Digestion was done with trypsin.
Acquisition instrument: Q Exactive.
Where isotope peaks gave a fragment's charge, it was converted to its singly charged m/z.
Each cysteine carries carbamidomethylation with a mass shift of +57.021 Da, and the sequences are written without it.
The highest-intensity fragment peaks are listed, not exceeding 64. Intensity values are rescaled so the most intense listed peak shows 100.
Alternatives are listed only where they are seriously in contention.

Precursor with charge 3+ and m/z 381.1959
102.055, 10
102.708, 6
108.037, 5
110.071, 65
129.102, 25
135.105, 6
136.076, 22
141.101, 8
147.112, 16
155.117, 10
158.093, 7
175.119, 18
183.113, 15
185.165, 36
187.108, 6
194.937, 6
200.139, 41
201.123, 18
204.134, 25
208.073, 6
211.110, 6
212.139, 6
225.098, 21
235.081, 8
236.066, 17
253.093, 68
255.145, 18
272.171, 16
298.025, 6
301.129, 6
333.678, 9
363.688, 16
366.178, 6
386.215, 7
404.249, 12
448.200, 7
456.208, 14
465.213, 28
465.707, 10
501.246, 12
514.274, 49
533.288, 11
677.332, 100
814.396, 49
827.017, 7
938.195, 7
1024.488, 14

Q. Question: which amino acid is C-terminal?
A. Arginine, symbol R.

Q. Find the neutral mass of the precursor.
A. (m/z − 1.00728) × 3 = 1140.566 Da.

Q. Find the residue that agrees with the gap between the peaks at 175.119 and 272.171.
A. The step is 97.052; proline (P) has residue mass 97.053 and matches it.

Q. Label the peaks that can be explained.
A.
677.332 → y5
253.093 → int. DH
110.071 → immonium H
514.274 → y4
814.396 → y6
185.165 → a2
465.213 → y7 2+
136.076 → immonium Y
225.098 → int. DH-CO
255.145 → y2-NH3
175.119 → y1
272.171 → y2
456.208 → y7-H2O 2+
1024.488 → y8-H2O
386.215 → y3
158.093 → y1-NH3
301.129 → int. HY
366.178 → int. IDH

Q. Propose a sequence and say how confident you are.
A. {"VIDHYQNPR": "very strong"}